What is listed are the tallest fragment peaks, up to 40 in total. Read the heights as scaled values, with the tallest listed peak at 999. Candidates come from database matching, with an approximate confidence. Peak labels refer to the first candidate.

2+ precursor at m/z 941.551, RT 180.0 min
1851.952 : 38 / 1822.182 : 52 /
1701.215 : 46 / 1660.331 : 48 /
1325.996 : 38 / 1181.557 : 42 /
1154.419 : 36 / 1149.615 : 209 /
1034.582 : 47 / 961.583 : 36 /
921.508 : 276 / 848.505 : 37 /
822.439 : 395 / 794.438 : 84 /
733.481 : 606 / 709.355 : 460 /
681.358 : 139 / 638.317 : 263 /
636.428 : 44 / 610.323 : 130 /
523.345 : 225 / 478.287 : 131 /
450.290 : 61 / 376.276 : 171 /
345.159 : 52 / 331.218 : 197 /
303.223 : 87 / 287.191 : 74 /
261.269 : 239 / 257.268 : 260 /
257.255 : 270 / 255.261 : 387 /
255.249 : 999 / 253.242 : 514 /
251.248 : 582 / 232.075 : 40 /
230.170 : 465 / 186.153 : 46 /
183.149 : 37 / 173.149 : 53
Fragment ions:
ion	m/z
tag ion	230.170
int C(+57.02)A	232.075
a1	303.223
b1	331.218
int C(+57.02)AL	345.159
y1	376.276
a2	450.290
b2	478.287
y2	523.345
a3	610.323
y3	636.428
b3	638.317
a4	681.358
b4	709.355
y4	733.481
a5	794.438
b5	822.439
y5	848.505
b6	921.508
y6	961.583
b7	1034.582
b8	1149.615
What it could be:
1. (+229.16)-TFC(+57.02)ALVLDPIFK(+229.16) (firm, 99%)
Mods: a TMT 6/10/11-plex tag on the N-terminus, carbamidomethylation on C3 and a TMT 6/10/11-plex tag on K12
Chemical formula: C84[13C]8H146N16[15N]2O21S
Calculated monoisotopic mass: 1881.0840 Da
Share of listed intensity explained: 52%
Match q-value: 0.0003
Neutral mass: 1881.087 Da
Residues whose order the peaks leave open: none

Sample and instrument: Biological source: Cyprinodon variegatus. Conditions of this sample: run type: fraction series; material: liver; sex: male; TMT mix: 5 ethinyl estradiol 100 ng/L pools and 5 solvent control (DMSO) pools; time: 7 days exposure. Protein cleavage by trypsin. Instrument = LTQ Orbitrap Elite.